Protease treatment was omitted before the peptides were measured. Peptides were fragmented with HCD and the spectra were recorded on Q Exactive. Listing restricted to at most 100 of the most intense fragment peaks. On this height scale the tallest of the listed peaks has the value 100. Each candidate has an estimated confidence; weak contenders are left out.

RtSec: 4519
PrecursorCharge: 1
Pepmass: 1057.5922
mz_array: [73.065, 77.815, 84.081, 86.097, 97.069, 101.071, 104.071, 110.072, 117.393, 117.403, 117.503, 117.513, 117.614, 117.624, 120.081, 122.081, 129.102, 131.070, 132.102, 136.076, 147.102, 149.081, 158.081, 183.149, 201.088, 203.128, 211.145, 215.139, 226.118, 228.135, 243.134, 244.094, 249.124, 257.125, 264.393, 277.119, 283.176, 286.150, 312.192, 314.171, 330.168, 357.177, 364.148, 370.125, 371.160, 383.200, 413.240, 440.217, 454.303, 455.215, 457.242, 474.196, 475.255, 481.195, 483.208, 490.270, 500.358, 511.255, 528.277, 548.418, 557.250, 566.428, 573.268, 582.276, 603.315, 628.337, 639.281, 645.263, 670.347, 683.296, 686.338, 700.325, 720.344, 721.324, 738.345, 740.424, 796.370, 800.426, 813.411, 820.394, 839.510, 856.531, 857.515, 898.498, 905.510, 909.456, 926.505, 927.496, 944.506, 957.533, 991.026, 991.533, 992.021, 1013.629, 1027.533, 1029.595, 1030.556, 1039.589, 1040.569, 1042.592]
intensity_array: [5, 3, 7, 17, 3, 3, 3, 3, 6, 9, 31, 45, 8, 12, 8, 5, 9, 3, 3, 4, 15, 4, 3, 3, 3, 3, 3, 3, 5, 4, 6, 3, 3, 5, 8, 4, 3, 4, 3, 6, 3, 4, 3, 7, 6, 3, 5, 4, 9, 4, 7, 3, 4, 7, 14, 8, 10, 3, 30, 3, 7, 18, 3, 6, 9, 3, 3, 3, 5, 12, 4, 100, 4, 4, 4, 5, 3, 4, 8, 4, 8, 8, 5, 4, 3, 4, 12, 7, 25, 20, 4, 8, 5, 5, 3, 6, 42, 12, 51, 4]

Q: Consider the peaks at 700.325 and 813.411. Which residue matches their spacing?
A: Delta = 113.086; match: leucine or isoleucine (L/I) (residue mass 113.084).

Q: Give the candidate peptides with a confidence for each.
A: REIEGDLLL [0.98]

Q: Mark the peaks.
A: [(86.097, "imm(L/I)"), (132.102, "y1"), (286.150, "b2"), (511.255, "b4-NH3"), (528.277, "b4"), (683.296, "b6-NH3"), (700.325, "b6"), (813.411, "b7"), (1040.569, "parent-NH3")]

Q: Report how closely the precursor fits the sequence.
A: With a calculated m/z of 1057.5888, the error comes to +3.2 ppm.

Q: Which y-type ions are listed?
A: y1.